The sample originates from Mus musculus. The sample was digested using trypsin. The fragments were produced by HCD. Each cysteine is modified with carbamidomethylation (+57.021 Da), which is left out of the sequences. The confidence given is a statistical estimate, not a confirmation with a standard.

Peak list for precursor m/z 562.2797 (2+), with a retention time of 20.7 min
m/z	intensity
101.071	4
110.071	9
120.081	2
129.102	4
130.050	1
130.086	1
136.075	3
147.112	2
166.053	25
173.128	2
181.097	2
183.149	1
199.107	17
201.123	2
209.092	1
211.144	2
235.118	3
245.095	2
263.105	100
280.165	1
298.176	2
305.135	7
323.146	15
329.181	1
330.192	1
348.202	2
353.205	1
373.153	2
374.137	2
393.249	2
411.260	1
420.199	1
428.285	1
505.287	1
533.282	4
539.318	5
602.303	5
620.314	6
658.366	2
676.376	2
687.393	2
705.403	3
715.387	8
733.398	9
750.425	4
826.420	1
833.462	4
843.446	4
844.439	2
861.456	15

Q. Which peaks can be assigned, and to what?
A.
263.105 y2
166.053 y1
199.107 y2-64
861.456 b8
323.146 b3
110.071 H immonium
733.398 b7
715.387 b7-18
305.135 b3-18
620.314 b6
539.318 int. PLSIQ
602.303 b6-18
533.282 b5
833.462 a8
101.071 Q immonium
843.446 b8-18
705.403 a7
235.118 int. HP
298.176 int. PLS
373.153 y3-18
374.137 y3-17
211.144 int. PL
173.128 int. LS-28
245.095 y2-18
348.202 int. HPL
201.123 int. LS
505.287 a5
280.165 int. PLS-18
420.199 b4
183.149 int. PL-28
411.260 int. PLSI
329.181 int. SIQ

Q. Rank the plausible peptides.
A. GQHPLSIQPM(ox) (98%)

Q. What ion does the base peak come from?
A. At m/z 263.105 the ion is y2, which denotes the last 2 residues (PM), charge 1+.

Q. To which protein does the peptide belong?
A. Ceruloplasmin (Cp, Q61147), residues 468 to 477.

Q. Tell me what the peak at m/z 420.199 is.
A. The m/z 420.199 peak is b4, meaning the first 4 residues (GQHP), charge 1+.